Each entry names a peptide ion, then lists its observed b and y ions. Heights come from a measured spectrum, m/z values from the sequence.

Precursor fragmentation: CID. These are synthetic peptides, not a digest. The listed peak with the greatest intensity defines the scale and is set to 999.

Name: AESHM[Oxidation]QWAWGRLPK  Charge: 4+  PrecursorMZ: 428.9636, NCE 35
147.113 10 y1
179.128 2 y3^2+
190.796 1 y5^3+
201.087 66 b2
213.093 4 b4^2+
244.166 6 y2
257.179 1 y4^2+
276.501 2 y7^3+
285.690 3 y5^2+
286.610 5 b5^2+
288.119 4 b3
338.527 5 y8^3+
350.640 32 b6^2+
357.250 7 y3
378.729 22 y6^2+
381.214 2 y9^3+
414.248 62 y7^2+
430.225 1 y10^3+
443.679 10 b7^2+
475.912 18 y11^3+
479.198 2 b8^2+
490.563 3 b12^3+
504.922 999 y12^3+
507.288 33 y8^2+
513.351 4 y4
522.914 5 b13^3+
547.937 81 y13^3+
570.372 10 y5
571.317 13 y9^2+
572.213 3 b5
572.237 3 b9^2+
644.835 14 y10^2+
700.272 3 b6
713.364 1 y11^2+
756.452 4 y6
783.867 1 b13^2+
957.388 1 b8

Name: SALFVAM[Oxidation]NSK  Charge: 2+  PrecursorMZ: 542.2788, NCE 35
159.076 23 b2
234.145 28 y2
272.160 292 b3
333.168 5 y6^2+
348.188 93 y3
406.702 71 y7^2+
419.229 370 b4
463.244 725 y8^2+
495.223 250 y4
498.763 26 y9^2+
518.297 545 b5
566.260 999 y5
589.334 150 b6
665.329 803 y6
736.370 92 b7
812.397 776 y7
850.413 39 b8
925.481 106 y8
937.445 91 b9
996.518 1 y9

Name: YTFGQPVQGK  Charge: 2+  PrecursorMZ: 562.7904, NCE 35
204.134 85 y2
264.661 4 y5^2+
265.118 234 b2
328.690 7 y6^2+
332.193 90 y3
357.201 1 y7^2+
412.187 18 b3
430.735 374 y8^2+
431.261 374 y4
469.208 59 b4
481.259 69 y9^2+
528.314 999 y5
597.267 264 b5
656.373 96 y6
694.320 5 b6
713.394 477 y7
793.388 84 b7
860.462 982 y8
921.446 165 b8
961.510 48 y9
978.468 13 b9

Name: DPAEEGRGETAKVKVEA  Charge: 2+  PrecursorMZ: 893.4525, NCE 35
284.124 2 b3
318.166 1 y3
406.680 1 b8^2+
413.167 4 b4
423.258 1 y8^2+
446.261 36 y4
471.202 1 b9^2+
516.290 1 y10^2+
521.725 2 b10^2+
542.209 6 b5
545.329 17 y5
557.244 3 b11^2+
599.231 9 b6
621.291 10 b12^2+
622.852 8 y12^2+
670.826 50 b13^2+
673.424 16 y6
687.373 18 y13^2+
734.873 67 b14^2+
744.461 6 y7
751.894 11 y14^2+
755.332 13 b7
784.407 112 b15^2+
787.413 27 y15^2+
812.353 3 b8
835.939 999 y16^2+
845.509 14 y8
848.929 179 b16^2+
941.396 23 b9
974.552 1 y9
1031.573 9 y10
1042.444 17 b10
1113.481 31 b11
1187.674 2 y11
1241.576 31 b12
1244.696 17 y12
1340.644 38 b13
1373.738 3 y13
1468.739 3 b14
1502.781 1 y14
1573.818 1 y15

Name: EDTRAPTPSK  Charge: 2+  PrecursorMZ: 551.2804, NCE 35
234.145 26 y2
287.135 11 b5^2+
300.671 5 y6^2+
331.198 152 y3
386.185 8 b7^2+
429.246 999 y8^2+
432.245 22 y4
434.712 12 b8^2+
478.228 9 b9^2+
486.759 121 y9^2+
502.226 92 b4
529.298 169 y5
573.263 51 b5
600.335 43 y6
670.315 25 b6
756.436 20 y7
771.363 219 b7
857.484 27 y8
868.416 6 b8
955.448 81 b9

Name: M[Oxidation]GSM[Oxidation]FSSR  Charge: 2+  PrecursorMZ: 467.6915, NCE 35
175.119 481 y1
205.064 366 b2
262.151 340 y2
292.096 639 b3
322.147 154 y5^2+
349.183 465 y3
394.174 351 y7^2+
439.132 999 b4
496.251 573 y4
586.200 349 b5
643.287 800 y5
673.232 184 b6
730.319 141 y6
760.264 243 b7
787.340 290 y7

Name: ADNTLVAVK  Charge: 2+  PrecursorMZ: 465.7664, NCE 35
147.113 230 y1
187.071 338 b2
208.647 1 y4^2+
246.181 160 y2
265.189 1 y5^2+
301.114 78 b3
315.713 4 y6^2+
317.218 752 y3
372.734 195 y7^2+
402.162 258 b4
416.287 595 y4
430.248 35 y8^2+
515.246 236 b5
529.371 681 y5
614.314 260 b6
630.419 421 y6
685.352 100 b7
744.461 999 y7
784.420 325 b8
859.488 69 y8

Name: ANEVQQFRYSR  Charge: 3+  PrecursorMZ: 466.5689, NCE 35
175.119 4 y1
186.087 97 b2
213.111 2 y3^2+
262.151 8 y2
291.161 21 y4^2+
315.130 77 b3
364.696 69 y5^2+
414.198 48 b4
425.214 12 y3
428.725 154 y6^2+
487.246 5 b8^2+
492.754 962 y7^2+
542.257 598 b5
542.288 598 y8^2+
581.315 1 y4
606.810 999 y9^2+
612.294 10 b10^2+
663.831 72 y10^2+
670.315 12 b6
728.384 1 y5
817.384 2 b7
973.485 1 b8
1136.548 1 b9

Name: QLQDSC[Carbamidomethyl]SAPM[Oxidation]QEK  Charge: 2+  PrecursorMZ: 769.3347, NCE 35
242.150 10 b2
276.155 13 y2
360.173 1 y6^2+
370.208 19 b3
404.214 23 y3
483.705 2 y8^2+
485.235 22 b4
527.221 4 y9^2+
551.249 17 y4
572.267 23 b5
584.734 32 y10^2+
648.302 999 y5
705.305 20 y12^2+
719.339 155 y6
732.298 20 b6
806.371 182 y7
819.330 30 b7
890.367 153 b8
966.402 128 y8
987.420 4 b9
1053.434 128 y9
1134.455 15 b10
1168.461 115 y10
1262.514 11 b11
1296.520 65 y11
1391.557 22 b12
1409.604 1 y12

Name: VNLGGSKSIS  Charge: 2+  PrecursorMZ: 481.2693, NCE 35
214.119 549 b2
219.134 46 y2
261.150 10 y5^2+
306.166 17 y3
318.172 1 y7^2+
327.203 299 b3
328.690 43 b7^2+
372.206 49 b8^2+
374.714 70 y8^2+
384.224 78 b4
428.748 272 b9^2+
431.735 46 y9^2+
434.261 47 y4
441.246 21 b5
521.293 58 y5
528.278 41 b6
578.314 253 y6
635.336 999 y7
656.373 94 b7
743.405 304 b8
748.420 685 y8
856.489 464 b9
862.463 45 y9